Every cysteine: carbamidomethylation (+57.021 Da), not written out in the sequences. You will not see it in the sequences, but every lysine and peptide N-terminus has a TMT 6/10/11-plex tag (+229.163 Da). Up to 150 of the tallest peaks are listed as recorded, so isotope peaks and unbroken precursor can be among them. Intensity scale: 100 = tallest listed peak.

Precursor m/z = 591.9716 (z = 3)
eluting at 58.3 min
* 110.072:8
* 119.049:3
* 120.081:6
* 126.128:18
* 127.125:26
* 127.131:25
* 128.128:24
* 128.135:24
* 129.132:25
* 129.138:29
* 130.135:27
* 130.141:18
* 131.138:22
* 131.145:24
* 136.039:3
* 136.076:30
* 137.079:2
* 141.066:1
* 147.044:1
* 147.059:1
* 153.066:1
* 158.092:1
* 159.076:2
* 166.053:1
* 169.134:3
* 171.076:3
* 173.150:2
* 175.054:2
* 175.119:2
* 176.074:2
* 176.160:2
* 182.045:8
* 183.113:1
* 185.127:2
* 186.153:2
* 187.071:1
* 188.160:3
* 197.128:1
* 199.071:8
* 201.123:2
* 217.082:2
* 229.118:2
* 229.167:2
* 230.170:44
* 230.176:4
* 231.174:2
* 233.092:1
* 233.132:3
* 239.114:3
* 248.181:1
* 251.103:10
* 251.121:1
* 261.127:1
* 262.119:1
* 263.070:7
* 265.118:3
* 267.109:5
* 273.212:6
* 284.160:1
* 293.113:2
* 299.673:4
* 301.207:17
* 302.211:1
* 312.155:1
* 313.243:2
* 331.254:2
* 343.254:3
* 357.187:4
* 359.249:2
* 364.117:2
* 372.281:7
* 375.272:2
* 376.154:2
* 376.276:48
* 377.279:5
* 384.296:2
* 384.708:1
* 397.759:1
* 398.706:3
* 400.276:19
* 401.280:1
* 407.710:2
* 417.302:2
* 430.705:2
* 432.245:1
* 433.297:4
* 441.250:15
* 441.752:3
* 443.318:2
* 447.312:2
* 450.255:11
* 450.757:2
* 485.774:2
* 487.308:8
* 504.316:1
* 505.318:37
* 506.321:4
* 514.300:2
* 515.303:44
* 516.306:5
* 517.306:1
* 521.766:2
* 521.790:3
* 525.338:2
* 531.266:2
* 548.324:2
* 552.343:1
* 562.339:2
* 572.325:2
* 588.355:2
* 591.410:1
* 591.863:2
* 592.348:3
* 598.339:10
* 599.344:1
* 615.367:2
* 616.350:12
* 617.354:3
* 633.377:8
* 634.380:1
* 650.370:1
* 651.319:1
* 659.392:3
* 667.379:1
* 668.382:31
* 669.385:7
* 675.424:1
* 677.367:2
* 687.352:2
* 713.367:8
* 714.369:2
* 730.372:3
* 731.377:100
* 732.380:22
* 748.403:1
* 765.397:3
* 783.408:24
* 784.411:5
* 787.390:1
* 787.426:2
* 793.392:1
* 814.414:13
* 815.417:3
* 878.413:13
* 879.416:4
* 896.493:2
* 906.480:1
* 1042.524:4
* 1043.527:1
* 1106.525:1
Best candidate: AVDTDM[Oxidation]IDYEK, very strong
PTMs: oxidation on M6 | Chemical formula: C71[13C]8H126N14[15N]2O27S | Explained intensity: 79% | Bonds covered: 10 of 10 | Protein match: Nucleoside diphosphate phosphatase ENTPD5 (ENTPD5, O75356) | Protein positions: 336-346 | Protein's organism: Homo sapiens | Precursor neutral mass: 1772.893 Da | Residues whose order the peaks leave open: none
Matched peaks:
  126.128 reporter
  127.125 reporter
  127.131 reporter
  128.128 reporter
  128.135 reporter
  129.132 reporter
  129.138 reporter
  130.135 reporter
  130.141 reporter
  131.138 reporter
  131.145 reporter
  136.076 imm. Y
  137.079 imm. Y isotope
  199.071 int. DT-H2O
  201.123 int. ID-CO
  217.082 int. DT
  229.118 int. ID
  230.170 tag ion
  231.174 tag ion isotope
  233.132 int. M[Oxidation]I-CO
  261.127 int. M[Oxidation]I
  263.070 int. DM[Oxidation]
  265.118 int. YE-CO
  273.212 a1
  293.113 int. YE
  301.207 b1
  302.211 b1 isotope
  359.249 y1-NH3
  364.117 int. TDM[Oxidation]
  372.281 a2
  376.154 int. DM[Oxidation]I
  376.276 y1
  377.279 y1 isotope
  400.276 b2
  401.280 b2 isotope
  487.308 a3
  505.318 y2
  506.321 y2 isotope
  515.303 b3
  516.306 b3 isotope
  517.306 b3 2nd isotope
  588.355 a4
  598.339 b4-H2O
  599.344 b4-H2O isotope
  616.350 b4
  617.354 b4 isotope
  650.370 y3-H2O
  668.382 y3
  669.385 y3 isotope
  713.367 b5-H2O
  714.369 b5-H2O isotope
  731.377 b5
  732.380 b5 isotope
  765.397 y4-H2O
  783.408 y4
  784.411 y4 isotope
  814.414 b6-CH4SO
  815.417 b6-CH4SO isotope
  878.413 b6
  879.416 b6 isotope
  896.493 y5
  1042.524 b8-CH4SO
  1043.527 b8-CH4SO isotope
  1106.525 b8

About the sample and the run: The sample under study is from Homo sapiens. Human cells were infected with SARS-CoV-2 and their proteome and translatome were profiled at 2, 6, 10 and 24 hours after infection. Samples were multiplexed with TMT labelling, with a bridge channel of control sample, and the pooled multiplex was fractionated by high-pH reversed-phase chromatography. Enzyme used for proteolysis: trypsin. The mass spectrometer used was Q Exactive HF, with HCD as the fragmentation method.